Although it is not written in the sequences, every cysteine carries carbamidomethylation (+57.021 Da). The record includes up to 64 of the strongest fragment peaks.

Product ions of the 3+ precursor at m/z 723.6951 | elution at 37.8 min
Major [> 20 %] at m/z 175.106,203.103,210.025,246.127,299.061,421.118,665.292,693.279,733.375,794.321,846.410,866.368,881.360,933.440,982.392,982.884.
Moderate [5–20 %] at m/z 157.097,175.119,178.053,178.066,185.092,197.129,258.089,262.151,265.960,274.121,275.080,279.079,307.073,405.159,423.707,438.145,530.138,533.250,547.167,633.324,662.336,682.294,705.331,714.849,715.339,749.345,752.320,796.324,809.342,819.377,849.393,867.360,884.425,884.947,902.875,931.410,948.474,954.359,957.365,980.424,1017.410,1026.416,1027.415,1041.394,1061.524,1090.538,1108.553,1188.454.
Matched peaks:
- 175.119: y1
- 749.345: y9
- 846.410: y10
- 423.707: y10²⁺
- 933.440: y11
- 1061.524: y12
- 884.425: y20²⁺
- 948.474: y21²⁺
- 274.121: b2
- 1108.553: b11
- 662.336: b13²⁺
- 1090.538: b11-H2O
- 246.127: a2
Possible identities:
1. CLKAGFSSGSLKSPGGASGGSTR (0.90)
Molecular formula: C89H149N29O32S; Calculated monoisotopic mass: 2168.0644 Da; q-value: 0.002; Taxon: Homo sapiens; Observed mass: 2168.063 Da; Order not fixed by the main ion series: C1-L2, A4-L11, G15-T22
Likely interfering peptide: CPFSCPTTCCR/2 at m/z 723.28, with b2 258.089, b3 405.159, y6 794.321, y7 954.359, y8 1041.394, y9 1188.454

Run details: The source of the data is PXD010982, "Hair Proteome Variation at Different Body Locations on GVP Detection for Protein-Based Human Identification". Source species: Homo sapiens. enzyme=trypsin. Measured on Q Exactive (HCD).